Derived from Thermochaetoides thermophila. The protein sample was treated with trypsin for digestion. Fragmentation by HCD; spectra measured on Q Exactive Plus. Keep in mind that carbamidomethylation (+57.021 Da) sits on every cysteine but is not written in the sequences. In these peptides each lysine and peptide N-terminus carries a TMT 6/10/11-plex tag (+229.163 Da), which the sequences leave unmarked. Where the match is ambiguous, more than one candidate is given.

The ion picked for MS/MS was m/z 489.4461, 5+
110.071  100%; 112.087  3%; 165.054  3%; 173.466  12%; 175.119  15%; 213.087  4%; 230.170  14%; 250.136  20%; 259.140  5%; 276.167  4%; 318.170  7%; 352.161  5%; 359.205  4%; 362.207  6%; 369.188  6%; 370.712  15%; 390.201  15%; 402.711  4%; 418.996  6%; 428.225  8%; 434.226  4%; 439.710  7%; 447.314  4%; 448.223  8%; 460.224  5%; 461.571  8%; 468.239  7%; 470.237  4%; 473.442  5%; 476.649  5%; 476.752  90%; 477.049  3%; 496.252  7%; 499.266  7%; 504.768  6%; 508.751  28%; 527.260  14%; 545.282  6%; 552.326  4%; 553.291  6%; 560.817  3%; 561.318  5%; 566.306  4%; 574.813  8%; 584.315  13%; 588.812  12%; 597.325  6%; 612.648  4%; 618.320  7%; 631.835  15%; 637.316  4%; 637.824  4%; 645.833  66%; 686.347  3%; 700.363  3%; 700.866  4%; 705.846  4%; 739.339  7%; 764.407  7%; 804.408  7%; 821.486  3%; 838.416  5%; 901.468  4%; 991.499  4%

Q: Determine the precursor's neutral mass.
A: 2442.194 Da, which is the difference m/z − 1.00728 multiplied by 5.

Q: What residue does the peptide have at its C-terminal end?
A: It is arginine (R).

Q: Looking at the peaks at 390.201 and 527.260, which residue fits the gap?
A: gap=137.059; residue=histidine (H); residue mass=137.059

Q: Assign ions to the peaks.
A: 110.07 Imm-H | 112.09 Imm-R-NH3 | 175.12 y1 | 213.09 internal PD | 230.17 cleaved tag | 259.14 y2-NH3 | 276.17 y2 | 359.21 y3-CH4SO | 362.21 a1 | 369.19 internal PDR | 370.71 y6-CH4SO²⁺ | 390.20 b1 | 402.71 y6²⁺ | 428.23 y7-CH4SO²⁺ | 439.71 b5-NH3²⁺ | 448.22 b5²⁺ | 460.22 y7²⁺ | 476.65 precursor-CH4SO⁵⁺ | 476.75 y8-CH4SO²⁺ | 496.25 b6-NH3²⁺ | 499.27 a2 | 504.77 b6²⁺ | 508.75 y8²⁺ | 527.26 b2 | 553.29 b7²⁺ | 584.32 y5-CH4SO | 588.81 b8²⁺ | 637.32 b9-NH3²⁺ | 637.82 b9-NH3²⁺ isotope | 645.83 b9²⁺ | 705.85 b10-NH3²⁺ | 739.34 b4 | 804.41 y6 | 991.50 b6-NH3

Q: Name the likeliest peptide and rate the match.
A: {"CHPDRLPANHPDRPQM[Oxidation]TR": "99%"}

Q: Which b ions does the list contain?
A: b1, b2, b4, b5, b6, b7, b8 and b9.

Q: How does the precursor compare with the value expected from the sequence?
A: The m/z should be 489.4465 in theory, so the error is -0.8 ppm.

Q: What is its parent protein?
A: J domain-containing protein (CTHT_0059270, G0SD81, Chaetomium thermophilum), residues 37 to 54.